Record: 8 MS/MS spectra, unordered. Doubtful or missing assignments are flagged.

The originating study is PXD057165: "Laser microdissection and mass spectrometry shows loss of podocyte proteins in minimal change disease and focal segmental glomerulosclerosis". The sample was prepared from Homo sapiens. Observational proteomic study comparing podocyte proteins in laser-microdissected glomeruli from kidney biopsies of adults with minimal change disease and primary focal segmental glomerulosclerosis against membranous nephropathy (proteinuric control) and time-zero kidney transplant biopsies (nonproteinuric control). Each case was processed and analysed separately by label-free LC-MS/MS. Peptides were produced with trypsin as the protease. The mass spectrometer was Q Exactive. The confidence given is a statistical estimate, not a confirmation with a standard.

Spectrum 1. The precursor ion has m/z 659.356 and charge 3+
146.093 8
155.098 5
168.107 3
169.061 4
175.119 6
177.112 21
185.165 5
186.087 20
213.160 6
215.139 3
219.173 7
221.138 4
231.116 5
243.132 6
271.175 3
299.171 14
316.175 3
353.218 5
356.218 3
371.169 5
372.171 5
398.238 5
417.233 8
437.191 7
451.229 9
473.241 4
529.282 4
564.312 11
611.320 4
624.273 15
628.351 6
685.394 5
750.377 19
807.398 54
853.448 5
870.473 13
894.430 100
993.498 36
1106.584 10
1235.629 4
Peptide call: ANIVMVLEIVSGGELFER, 99%
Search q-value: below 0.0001 | From protein: Myosin light chain kinase, smooth muscle (MYLK, Q15746) | Location: 1532-1549 | Organism: Homo sapiens
Interpreted peaks:
146.093 8 ?
155.098 5 ?
168.107 3 ?
169.061 4 b2-NH3
175.119 6 y1
177.112 21 ?
185.165 5 internal IV-CO
186.087 20 b2
213.160 6 internal IV
215.139 3 internal LE-CO
219.173 7 ?
221.138 4 ?
231.116 5 internal VM
243.132 6 internal LE
271.175 3 a3
299.171 14 b3
316.175 3 ?
353.218 5 ?
356.218 3 internal LEI
371.169 5 ?
372.171 5 ?
398.238 5 b4
417.233 8 ?
437.191 7 ?
451.229 9 y3
473.241 4 internal MVLE
529.282 4 b5
564.312 11 y4
611.320 4 b6-NH3
624.273 15 ?
628.351 6 b6
685.394 5 ?
750.377 19 y6
807.398 54 y7
853.448 5 b8-NH3
870.473 13 b8
894.430 100 y8
993.498 36 y9
1106.584 10 y10
1235.629 4 y11

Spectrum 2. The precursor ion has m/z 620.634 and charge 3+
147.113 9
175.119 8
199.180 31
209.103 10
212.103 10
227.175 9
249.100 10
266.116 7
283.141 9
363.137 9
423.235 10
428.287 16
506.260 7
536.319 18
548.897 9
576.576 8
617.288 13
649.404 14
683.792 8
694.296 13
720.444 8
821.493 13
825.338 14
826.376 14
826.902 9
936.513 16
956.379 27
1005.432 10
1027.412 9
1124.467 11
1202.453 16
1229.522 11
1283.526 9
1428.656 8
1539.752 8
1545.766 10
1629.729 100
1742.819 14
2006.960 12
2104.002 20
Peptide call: HAPGAHGGPGEMAAMIEVK, 60%; or none of these, 40%
Interpreted peaks:
147.113 9 y1
175.119 8 ?
199.180 31 ?
209.103 10 b2
212.103 10 ?
227.175 9 ?
249.100 10 ?
266.116 7 ?
283.141 9 ?
363.137 9 ?
423.235 10 ?
428.287 16 ?
506.260 7 ?
536.319 18 ?
548.897 9 ?
576.576 8 ?
617.288 13 ?
649.404 14 ?
683.792 8 ?
694.296 13 ?
720.444 8 ?
821.493 13 ?
825.338 14 ?
826.376 14 ?
826.902 9 ?
936.513 16 ?
956.379 27 ?
1005.432 10 ?
1027.412 9 ?
1124.467 11 ?
1202.453 16 ?
1229.522 11 ?
1283.526 9 ?
1428.656 8 ?
1539.752 8 ?
1545.766 10 ?
1629.729 100 ?
1742.819 14 ?
2006.960 12 ?
2104.002 20 ?

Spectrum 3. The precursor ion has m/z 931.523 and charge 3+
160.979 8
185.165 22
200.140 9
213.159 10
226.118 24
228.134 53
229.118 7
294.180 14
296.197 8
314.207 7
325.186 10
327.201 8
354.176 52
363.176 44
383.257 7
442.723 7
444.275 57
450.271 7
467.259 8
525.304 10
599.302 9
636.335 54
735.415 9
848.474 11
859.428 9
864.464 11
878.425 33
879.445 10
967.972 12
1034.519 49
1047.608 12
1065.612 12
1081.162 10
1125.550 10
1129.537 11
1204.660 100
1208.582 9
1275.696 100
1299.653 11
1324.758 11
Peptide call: VQVPQVTLSLPGAQVAGGELLVGEGVFK, 90%
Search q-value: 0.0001 | From protein: Periaxin (PRX, Q9BXM0) | Location: 1185-1212 | Organism: Homo sapiens
Interpreted peaks:
160.979 8 ?
185.165 22 internal LV-CO
200.140 9 a2
213.159 10 internal LV
226.118 24 internal PQ
228.134 53 b2
229.118 7 ?
294.180 14 y2
296.197 8 internal VTL-H2O
314.207 7 internal VTL
325.186 10 internal QVP
327.201 8 b3
354.176 52 internal PGAQ
363.176 44 ?
383.257 7 ?
442.723 7 ?
444.275 57 ?
450.271 7 y4
467.259 8 ?
525.304 10 ?
599.302 9 ?
636.335 54 y6
735.415 9 y7
848.474 11 y8
859.428 9 ?
864.464 11 y18++
878.425 33 ?
879.445 10 ?
967.972 12 ?
1034.519 49 ?
1047.608 12 b10-H2O
1065.612 12 b10
1081.162 10 ?
1125.550 10 ?
1129.537 11 ?
1204.660 100 y12
1208.582 9 ?
1275.696 100 y13
1299.653 11 ?
1324.758 11 ?

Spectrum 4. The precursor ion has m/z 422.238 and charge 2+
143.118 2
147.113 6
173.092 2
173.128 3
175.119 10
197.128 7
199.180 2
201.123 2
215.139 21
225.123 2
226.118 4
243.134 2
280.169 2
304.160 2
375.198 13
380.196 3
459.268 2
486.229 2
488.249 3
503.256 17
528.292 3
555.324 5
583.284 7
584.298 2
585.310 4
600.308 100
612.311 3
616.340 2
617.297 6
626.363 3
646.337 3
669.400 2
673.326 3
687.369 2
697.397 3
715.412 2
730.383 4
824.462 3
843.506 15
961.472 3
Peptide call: RVTQDPK, 35%; or ILENAQR, 30%; or none of these, 35%
The evidence is split between these peptides.
Interpreted peaks, assuming the first:
143.118 2 ?
147.113 6 y1
173.092 2 ?
173.128 3 internal VT-CO
175.119 10 ?
197.128 7 ?
199.180 2 ?
201.123 2 internal VT
215.139 21 ?
225.123 2 ?
226.118 4 ?
243.134 2 ?
280.169 2 ?
304.160 2 ?
375.198 13 ?
380.196 3 ?
459.268 2 ?
486.229 2 ?
488.249 3 ?
503.256 17 ?
528.292 3 ?
555.324 5 ?
583.284 7 b5-NH3
584.298 2 ?
585.310 4 ?
600.308 100 b5
612.311 3 ?
616.340 2 ?
617.297 6 ?
626.363 3 ?
646.337 3 ?
669.400 2 ?
673.326 3 ?
687.369 2 y6
697.397 3 ?
715.412 2 ?
730.383 4 ?
824.462 3 ?
843.506 15 ?
961.472 3 ?

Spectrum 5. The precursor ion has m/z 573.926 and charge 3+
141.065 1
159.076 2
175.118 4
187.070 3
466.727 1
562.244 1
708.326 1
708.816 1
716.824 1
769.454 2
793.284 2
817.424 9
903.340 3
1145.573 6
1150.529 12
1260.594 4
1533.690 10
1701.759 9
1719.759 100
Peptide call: GETGDDGRDGVGSEGRR, 90%
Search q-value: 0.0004 | From protein: Collagen alpha-3(VI) chain (COL6A3, P12111) | Location: 2291-2307 | Organism: Homo sapiens
Interpreted peaks:
141.065 1 ?
159.076 2 a2
175.118 4 y1
187.070 3 b2
466.727 1 y9++
562.244 1 ?
708.326 1 ?
708.816 1 ?
716.824 1 y14++
769.454 2 ?
793.284 2 ?
817.424 9 y8
903.340 3 b9
1145.573 6 y11
1150.529 12 ?
1260.594 4 y12
1533.690 10 y15
1701.759 9 ?
1719.759 100 p

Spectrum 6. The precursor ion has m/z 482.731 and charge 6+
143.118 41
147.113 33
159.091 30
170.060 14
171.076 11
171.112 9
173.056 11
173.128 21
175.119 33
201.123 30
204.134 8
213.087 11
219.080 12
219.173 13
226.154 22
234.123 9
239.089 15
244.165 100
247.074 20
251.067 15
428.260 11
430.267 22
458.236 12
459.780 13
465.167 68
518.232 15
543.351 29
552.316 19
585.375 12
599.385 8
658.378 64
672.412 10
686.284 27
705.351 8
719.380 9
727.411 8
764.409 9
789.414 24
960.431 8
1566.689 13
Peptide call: GLPPAHDPWEPKPDWAHTGSHSSEAGK, 60%; or none of these, 40%
Interpreted peaks:
143.118 41 a2
147.113 33 y1
159.091 30 Imm-W
170.060 14 ?
171.076 11 ?
171.112 9 b2
173.056 11 ?
173.128 21 ?
175.119 33 ?
201.123 30 ?
204.134 8 y2
213.087 11 ?
219.080 12 ?
219.173 13 ?
226.154 22 ?
234.123 9 ?
239.089 15 ?
244.165 100 ?
247.074 20 ?
251.067 15 ?
428.260 11 ?
430.267 22 ?
458.236 12 ?
459.780 13 ?
465.167 68 ?
518.232 15 ?
543.351 29 ?
552.316 19 ?
585.375 12 ?
599.385 8 ?
658.378 64 ?
672.412 10 ?
686.284 27 ?
705.351 8 ?
719.380 9 ?
727.411 8 ?
764.409 9 ?
789.414 24 ?
960.431 8 y10
1566.689 13 y15

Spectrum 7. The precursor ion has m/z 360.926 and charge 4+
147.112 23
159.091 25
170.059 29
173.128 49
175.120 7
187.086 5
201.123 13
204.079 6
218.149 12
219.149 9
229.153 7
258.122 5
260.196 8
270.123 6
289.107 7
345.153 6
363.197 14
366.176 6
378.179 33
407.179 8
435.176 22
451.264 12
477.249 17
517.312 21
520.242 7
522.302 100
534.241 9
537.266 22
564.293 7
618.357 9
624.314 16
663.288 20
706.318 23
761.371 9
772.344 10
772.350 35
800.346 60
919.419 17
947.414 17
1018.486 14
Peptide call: QWHVEHFVC(+57.02)AK, 99%
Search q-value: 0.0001
Interpreted peaks:
147.112 23 y1
159.091 25 Imm-W
170.059 29 ?
173.128 49 ?
175.120 7 ?
187.086 5 ?
201.123 13 y2-NH3
204.079 6 ?
218.149 12 y2
219.149 9 ?
229.153 7 ?
258.122 5 ?
260.196 8 ?
270.123 6 ?
289.107 7 ?
345.153 6 ?
363.197 14 ?
366.176 6 internal HVE
378.179 33 y3
407.179 8 ?
435.176 22 b3-NH3
451.264 12 ?
477.249 17 y4
517.312 21 ?
520.242 7 ?
522.302 100 ?
534.241 9 b4-NH3
537.266 22 ?
564.293 7 ?
618.357 9 ?
624.314 16 y5
663.288 20 b5-NH3
706.318 23 ?
761.371 9 y6
772.344 10 ?
772.350 35 ?
800.346 60 b6-NH3
919.419 17 ?
947.414 17 b7-NH3
1018.486 14 ?

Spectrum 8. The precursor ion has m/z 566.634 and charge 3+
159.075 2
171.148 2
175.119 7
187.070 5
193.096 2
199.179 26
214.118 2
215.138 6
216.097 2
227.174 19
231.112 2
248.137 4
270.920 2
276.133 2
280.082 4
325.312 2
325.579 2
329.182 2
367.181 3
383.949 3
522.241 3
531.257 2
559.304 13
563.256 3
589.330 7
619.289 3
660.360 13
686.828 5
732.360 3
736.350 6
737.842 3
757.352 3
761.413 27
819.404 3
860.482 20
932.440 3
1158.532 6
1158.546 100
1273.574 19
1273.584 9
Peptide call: LLVVDPETDEHFKR, 99%
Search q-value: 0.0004 | From protein: Na(+)/H(+) exchange regulatory cofactor NHE-RF2 (NHERF2, Q15599) | Location: 225-238 | Organism: Homo sapiens
Interpreted peaks:
159.075 2 ?
171.148 2 ?
175.119 7 y1
187.070 5 ?
193.096 2 ?
199.179 26 a2
214.118 2 ?
215.138 6 ?
216.097 2 ?
227.174 19 b2
231.112 2 ?
248.137 4 ?
270.920 2 ?
276.133 2 ?
280.082 4 ?
325.312 2 ?
325.579 2 ?
329.182 2 ?
367.181 3 ?
383.949 3 ?
522.241 3 y8-H2O++
531.257 2 y8++
559.304 13 ?
563.256 3 ?
589.330 7 ?
619.289 3 ?
660.360 13 ?
686.828 5 y11++
732.360 3 ?
736.350 6 y12++
737.842 3 ?
757.352 3 ?
761.413 27 ?
819.404 3 ?
860.482 20 ?
932.440 3 y7
1158.532 6 ?
1158.546 100 y9
1273.574 19 ?
1273.584 9 y10